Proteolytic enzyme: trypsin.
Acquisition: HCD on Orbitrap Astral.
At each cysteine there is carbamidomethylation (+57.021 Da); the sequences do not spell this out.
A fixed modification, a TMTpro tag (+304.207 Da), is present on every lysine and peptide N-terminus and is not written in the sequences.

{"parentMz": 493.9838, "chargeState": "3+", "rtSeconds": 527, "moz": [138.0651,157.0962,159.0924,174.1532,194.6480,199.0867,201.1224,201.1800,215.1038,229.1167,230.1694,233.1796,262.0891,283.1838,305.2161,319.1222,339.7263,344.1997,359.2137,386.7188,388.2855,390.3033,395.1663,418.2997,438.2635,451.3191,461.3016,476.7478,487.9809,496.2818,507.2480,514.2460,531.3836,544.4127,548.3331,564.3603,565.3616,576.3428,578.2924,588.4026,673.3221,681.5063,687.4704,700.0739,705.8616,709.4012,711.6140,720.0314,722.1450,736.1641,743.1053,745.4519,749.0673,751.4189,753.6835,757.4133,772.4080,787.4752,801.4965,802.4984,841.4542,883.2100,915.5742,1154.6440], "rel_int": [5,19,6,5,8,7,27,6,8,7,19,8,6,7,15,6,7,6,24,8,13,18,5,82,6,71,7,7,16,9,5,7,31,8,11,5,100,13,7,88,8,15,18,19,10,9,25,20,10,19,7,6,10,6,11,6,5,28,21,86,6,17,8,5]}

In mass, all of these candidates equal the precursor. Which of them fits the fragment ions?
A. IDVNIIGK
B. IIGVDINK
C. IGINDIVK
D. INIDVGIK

Which one? B, IIGVDINK. b and y ions that find a matching peak: 2 for A, 10 for B, 3 for C and 2 for D.

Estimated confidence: high, 99%
Fragment ions: 157.0962 internal-GV, 201.1224 internal-DI-CO, 215.1038 internal-VD, 229.1167 internal-DI, 283.1838 y2++, 305.2161 cleaved tag, 339.7263 y3++, 390.3033 a1, 418.2997 b1, 438.2635 y5-NH3++, 451.3191 y1, 487.9809 precursor-H2O+++, 531.3836 b2, 548.3331 y2-NH3, 565.3616 y2, 588.4026 b3, 687.4704 b4, 802.4984 b5, 915.5742 b6